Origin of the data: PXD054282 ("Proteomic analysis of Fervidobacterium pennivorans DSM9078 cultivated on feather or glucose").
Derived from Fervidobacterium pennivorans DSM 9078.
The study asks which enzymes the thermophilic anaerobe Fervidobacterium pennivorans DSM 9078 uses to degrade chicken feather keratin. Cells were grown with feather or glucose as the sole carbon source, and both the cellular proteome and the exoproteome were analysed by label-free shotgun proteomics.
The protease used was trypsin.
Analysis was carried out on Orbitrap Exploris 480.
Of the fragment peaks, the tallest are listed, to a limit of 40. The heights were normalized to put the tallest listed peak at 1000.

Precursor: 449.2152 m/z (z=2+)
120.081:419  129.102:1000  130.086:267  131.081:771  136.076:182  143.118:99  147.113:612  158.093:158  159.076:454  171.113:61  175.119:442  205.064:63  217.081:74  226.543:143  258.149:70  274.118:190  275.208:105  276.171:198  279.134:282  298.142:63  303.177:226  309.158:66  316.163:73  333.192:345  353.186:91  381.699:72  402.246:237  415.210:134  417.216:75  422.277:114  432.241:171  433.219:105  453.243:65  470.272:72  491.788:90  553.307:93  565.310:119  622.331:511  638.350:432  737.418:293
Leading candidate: AGM(ox)GYVGAR, probability 99%
Modified residues: oxidation on M3
Elemental formula: C37H60N12O12S
Calculated mass: 896.4174 Da
Backbone bonds with an ion: 5 of 8
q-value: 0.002
From protein: Inosine-5'-monophosphate dehydrogenase (guaB, H9UAF1)
Protein positions: 456-464
Protein's organism: Fervidobacterium pennivorans
Precursor neutral mass: 896.416 Da
Labelled peaks:
- imm Y, 136.076
- y1-NH3, 158.093
- y1, 175.119
- y3, 303.177
- y4, 402.246
- parent-CH4SO(2+), 417.216
- y5, 565.310
- y6, 622.331